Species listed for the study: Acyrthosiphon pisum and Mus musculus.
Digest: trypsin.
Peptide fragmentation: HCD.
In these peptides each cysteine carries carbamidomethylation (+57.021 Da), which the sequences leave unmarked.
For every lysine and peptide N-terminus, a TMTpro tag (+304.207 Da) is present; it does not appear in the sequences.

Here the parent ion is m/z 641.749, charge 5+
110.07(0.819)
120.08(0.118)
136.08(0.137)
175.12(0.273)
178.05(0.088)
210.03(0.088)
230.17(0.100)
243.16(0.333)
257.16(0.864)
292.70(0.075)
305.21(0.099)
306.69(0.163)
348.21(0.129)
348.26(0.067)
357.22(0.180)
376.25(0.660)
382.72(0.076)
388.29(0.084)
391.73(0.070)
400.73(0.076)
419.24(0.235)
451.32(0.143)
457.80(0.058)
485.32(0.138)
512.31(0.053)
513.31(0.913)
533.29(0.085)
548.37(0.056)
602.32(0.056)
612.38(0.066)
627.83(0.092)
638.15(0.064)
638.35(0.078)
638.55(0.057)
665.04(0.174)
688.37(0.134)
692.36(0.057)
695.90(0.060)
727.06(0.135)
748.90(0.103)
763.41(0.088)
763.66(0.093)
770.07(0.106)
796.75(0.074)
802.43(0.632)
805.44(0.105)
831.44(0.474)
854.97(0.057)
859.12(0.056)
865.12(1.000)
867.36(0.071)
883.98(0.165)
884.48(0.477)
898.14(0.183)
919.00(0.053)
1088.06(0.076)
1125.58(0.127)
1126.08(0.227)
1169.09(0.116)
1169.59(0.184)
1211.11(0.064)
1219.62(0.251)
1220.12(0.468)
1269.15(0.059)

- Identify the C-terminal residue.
  Arginine, symbol R.

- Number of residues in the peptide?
  The peptide is 22 residues long.

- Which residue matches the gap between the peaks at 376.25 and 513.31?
  The residue matching the gap of 137.06 is histidine (H), residue mass 137.06.

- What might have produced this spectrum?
  1) AHVTSPEADRQVLLECQKDLMR (prob. 0.99)

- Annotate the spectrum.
  y1: 175.12
y3: 419.24
y7²⁺: 627.83
y8²⁺: 692.36
y10²⁺: 805.44
y12²⁺: 919.00
y13³⁺: 665.04
y15³⁺: 727.06
y16³⁺: 770.07
y17³⁺: 802.43
y18³⁺: 831.44
y19³⁺: 865.12
y20³⁺: 898.14
b1: 376.25
b2: 513.31
b2²⁺: 257.16
b3: 612.38
b3²⁺: 306.69
b4²⁺: 357.22
b5²⁺: 400.73
b11²⁺: 748.90
b13²⁺: 854.97
b4-H2O²⁺: 348.21
b5-H2O²⁺: 391.73
a1: 348.26
a2: 485.32
p-H2O⁵⁺: 638.15
p-NH3⁵⁺: 638.35
imm H: 110.07
intact tag: 305.21
p-NH3⁵⁺ M+1: 638.55

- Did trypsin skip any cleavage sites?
  Missed cleavage count: 2; located after R10 and K18.

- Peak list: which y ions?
  y1, y3, y7, y8, y10, y12, y13, y15, y16, y17, y18, y19 and y20.